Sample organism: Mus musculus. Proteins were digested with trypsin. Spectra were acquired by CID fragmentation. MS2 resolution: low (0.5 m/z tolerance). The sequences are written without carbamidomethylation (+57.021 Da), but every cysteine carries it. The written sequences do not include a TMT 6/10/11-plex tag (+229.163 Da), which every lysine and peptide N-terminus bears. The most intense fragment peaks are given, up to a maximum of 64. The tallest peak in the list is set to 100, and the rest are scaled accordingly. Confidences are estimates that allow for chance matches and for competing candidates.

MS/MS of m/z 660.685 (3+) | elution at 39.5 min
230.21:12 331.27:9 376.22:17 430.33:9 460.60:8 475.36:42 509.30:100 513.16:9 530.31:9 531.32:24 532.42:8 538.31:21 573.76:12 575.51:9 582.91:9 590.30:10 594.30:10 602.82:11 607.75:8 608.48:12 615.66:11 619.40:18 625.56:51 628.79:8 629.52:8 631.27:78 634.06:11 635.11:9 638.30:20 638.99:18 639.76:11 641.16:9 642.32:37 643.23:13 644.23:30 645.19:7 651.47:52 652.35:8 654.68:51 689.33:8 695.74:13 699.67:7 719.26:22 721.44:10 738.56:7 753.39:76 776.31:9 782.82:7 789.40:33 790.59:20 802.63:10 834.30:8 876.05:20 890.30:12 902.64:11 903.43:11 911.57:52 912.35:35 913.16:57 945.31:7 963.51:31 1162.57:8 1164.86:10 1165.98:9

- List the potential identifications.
  1. GEKEDEDEDVK, almost certain, 99%

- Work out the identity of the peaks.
  y1 376.22, y2 475.36, b5^2 509.30, b6^2 573.76, y3 590.30, b7^2 631.27, p-18^3 654.68, b8^2 695.74, y4 719.26, b9^2 753.39, y9^2 782.82, y5 834.30, b4 902.64, y6-18 945.31, y6 963.51